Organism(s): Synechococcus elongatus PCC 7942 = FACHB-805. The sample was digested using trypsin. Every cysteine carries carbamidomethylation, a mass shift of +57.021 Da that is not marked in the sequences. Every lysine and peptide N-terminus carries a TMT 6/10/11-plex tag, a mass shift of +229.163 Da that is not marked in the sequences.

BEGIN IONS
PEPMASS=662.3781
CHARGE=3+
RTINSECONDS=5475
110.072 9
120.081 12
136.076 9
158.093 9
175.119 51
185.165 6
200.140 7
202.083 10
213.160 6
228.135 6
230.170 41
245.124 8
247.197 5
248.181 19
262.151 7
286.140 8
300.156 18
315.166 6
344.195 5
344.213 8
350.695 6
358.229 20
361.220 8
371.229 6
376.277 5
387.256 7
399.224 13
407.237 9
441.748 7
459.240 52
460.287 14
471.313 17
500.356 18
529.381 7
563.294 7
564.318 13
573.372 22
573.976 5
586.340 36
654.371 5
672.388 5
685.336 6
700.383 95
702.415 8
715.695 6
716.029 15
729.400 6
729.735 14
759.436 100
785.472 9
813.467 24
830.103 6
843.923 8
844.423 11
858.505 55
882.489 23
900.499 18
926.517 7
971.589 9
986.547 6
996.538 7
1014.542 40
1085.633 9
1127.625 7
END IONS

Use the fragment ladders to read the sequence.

Given a precursor m/z of 662.3781 and a charge of 3+, the neutral mass equals 1984.112 Da.

y-ion ladder, read starting at the C-terminus, from H2O plus a proton (19.018):
y1 175.119: +156.101 = R
y2 262.151: +87.032 = S
y3 361.220: +99.069 = V
y4 460.287: +99.067 = V
y5 573.372: +113.085 = L/I
y6 702.415: +129.043 = E
y7 759.436: +57.021 = G
y8 858.505: +99.069 = V
y9 971.589: +113.084 = L/I
y10 1085.633: +114.044 = N
Beyond the last y ion, up to the whole peptide (MH+): 899.49 = an unread stretch

Reading from the N-terminal end, the b series starts at a proton (1.007):
b1 358.229: +357.222 = Q with the terminal +229.16
b2 471.313: +113.084 = L/I
b3 586.340: +115.027 = D
b4 700.383: +114.043 = N
b5 813.467: +113.084 = L/I
b6 900.499: +87.032 = S
b7 1014.542: +114.043 = N
b8 1127.625: +113.083 = L/I

This spectrum was matched to QLDNLSNLVGEIVVSR, which has a computed mass of 1984.116 Da. Note that the steps do not separate L from I.

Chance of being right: 99%
Labelled peaks: 158.093 y1-NH3 | 175.119 y1 | 185.165 int LV-CO | 200.140 int NL-CO | 202.083 int SN | 213.160 int LV | 228.135 int NL | 230.170 whole tag | 245.124 y2-NH3 | 262.151 y2 | 286.140 int VGE | 300.156 int GEI | 315.166 int NLS | 344.195 y3-NH3 | 358.229 b1 | 361.220 y3 | 399.224 int LVGE | 460.287 y4 | 471.313 b2 | 573.372 y5 | 586.340 b3 | 672.388 a4 | 700.383 b4 | 702.415 y6 | 759.436 y7 | 785.472 a5 | 813.467 b5 | 858.505 y8 | 882.489 b6-H2O | 900.499 b6 | 971.589 y9 | 986.547 a7 | 996.538 b7-H2O | 1014.542 b7 | 1085.633 y10 | 1127.625 b8